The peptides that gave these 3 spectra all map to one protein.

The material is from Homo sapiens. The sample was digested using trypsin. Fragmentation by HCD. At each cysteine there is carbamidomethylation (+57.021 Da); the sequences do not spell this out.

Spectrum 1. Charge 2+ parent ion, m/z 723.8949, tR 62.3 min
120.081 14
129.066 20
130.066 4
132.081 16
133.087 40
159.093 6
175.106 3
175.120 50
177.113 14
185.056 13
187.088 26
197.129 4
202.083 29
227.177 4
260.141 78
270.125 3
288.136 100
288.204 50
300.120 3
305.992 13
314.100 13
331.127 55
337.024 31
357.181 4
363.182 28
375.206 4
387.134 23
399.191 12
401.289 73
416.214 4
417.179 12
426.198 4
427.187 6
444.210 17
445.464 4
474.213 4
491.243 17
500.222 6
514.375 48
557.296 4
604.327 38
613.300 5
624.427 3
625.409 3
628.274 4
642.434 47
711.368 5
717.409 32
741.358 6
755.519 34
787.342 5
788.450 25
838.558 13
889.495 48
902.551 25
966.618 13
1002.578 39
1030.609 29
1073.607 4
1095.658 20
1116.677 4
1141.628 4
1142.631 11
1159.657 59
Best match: TWEQM[+15.9949]LQILLR
P(correct): 99%
Assigned peaks: imm(W) 159.09, y1 175.12, internal IL 227.18, a2 260.14, b2-18 270.13, b2 288.14, y2 288.20, y3 401.29, b3 417.18, y4 514.38, y5-17 625.41, b5-64 628.27, y5 642.43, b6-64 741.36, y6 755.52, b6-18 787.34, y7-64 838.56, y7 902.55, y8-64 966.62, y8 1030.61, y9-64 1095.66, y9-17 1142.63, y9 1159.66

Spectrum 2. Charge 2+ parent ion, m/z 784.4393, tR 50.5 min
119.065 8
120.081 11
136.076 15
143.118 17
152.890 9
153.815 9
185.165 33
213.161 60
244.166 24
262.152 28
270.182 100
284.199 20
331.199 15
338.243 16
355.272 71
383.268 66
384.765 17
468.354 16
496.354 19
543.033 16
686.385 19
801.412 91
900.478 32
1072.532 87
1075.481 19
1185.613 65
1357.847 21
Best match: VLGILGDVN[+0.9840]NIQSPK
P(correct): 90%
Assigned peaks: a2 185.17, b2 213.16, y2 244.17, b3 270.18, internal LGI 284.20, y3 331.20, a4 355.27, b4 383.27, a5 468.35, b5 496.35, y6 686.39, y7 801.41, y8 900.48, y10 1072.53, y11 1185.61

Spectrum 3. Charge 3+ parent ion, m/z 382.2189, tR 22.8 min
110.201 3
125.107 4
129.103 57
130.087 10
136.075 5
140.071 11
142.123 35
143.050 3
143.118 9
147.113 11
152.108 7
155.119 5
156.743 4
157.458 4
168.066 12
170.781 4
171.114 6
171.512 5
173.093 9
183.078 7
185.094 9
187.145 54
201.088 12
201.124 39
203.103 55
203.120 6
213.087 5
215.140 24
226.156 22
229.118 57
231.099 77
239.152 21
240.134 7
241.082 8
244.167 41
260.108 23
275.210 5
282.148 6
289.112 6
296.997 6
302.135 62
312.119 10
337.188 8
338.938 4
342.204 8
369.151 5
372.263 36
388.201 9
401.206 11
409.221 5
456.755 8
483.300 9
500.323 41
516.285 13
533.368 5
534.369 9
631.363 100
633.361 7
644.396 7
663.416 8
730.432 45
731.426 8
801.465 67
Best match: ITEAVMQKPK
P(correct): 99%
Assigned peaks: y1-18 129.10, y1-17 130.09, y1 147.11, a2 187.15, b2 215.14, y2-18 226.16, y2 244.17, internal TEA 302.14, y3 372.26, internal MQK 388.20, internal TEAV 401.21, y8-18^2+ 456.76, y4-17 483.30, y4 500.32, y9^2+ 516.29, y5 631.36, y6 730.43, y7 801.47

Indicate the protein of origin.
Ral GTPase-activating protein subunit alpha-2 (RALGAPA2, Q2PPJ7).